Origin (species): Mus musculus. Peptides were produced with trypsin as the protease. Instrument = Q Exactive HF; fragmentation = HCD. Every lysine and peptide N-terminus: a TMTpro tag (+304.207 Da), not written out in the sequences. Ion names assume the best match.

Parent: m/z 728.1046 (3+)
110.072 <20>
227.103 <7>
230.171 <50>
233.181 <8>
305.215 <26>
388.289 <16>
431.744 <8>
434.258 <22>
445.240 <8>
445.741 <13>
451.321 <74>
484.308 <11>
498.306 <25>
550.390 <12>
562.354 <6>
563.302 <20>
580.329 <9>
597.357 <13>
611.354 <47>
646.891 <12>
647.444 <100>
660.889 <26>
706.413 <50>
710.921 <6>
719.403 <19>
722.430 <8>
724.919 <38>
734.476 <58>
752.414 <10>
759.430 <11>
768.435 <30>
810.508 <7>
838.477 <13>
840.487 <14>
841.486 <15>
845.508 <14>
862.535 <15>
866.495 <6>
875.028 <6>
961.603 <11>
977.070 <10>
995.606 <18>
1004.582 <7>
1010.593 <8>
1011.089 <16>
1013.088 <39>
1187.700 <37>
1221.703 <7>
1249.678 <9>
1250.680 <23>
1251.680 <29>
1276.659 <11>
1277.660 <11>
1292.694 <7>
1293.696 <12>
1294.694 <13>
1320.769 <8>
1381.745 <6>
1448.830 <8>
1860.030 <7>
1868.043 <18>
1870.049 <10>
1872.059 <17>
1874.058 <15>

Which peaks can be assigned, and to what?
m/z 647.444: y3
m/z 451.321: y1
m/z 734.476: y4
m/z 611.354: b5++
m/z 724.919: b7++
m/z 1187.700: y8
m/z 768.435: b8++
m/z 660.889: b6++
m/z 305.215: tag ion
m/z 498.306: b3++
m/z 434.258: b1
m/z 563.302: b2
m/z 995.606: b3
m/z 862.535: y5
m/z 845.508: y5-NH3
m/z 550.390: y2
m/z 961.603: y6
m/z 759.430: b8-H2O++
m/z 1448.830: b7
m/z 1320.769: b6
m/z 722.430: parent-NH3+++
m/z 1221.703: b5
m/z 810.508: y9++
m/z 227.103: PE internal
m/z 866.495: b10++
m/z 875.028: y10++
m/z 562.354: EK internal

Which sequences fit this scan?
EEKPEVQSPVK [99%]

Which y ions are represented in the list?
y1, y2, y3, y4, y5, y6, y8, y9 and y10.

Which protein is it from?
(E3-independent) E2 ubiquitin-conjugating enzyme UBE2O (Ube2o, Q6ZPJ3), residues 886 to 896.

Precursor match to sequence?
The error is +4.3 ppm relative to the theoretical m/z of 728.1015.

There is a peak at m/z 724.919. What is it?
For m/z 724.919, the assignment is b7++: the first 7 residues (EEKPEVQ), charge 2+.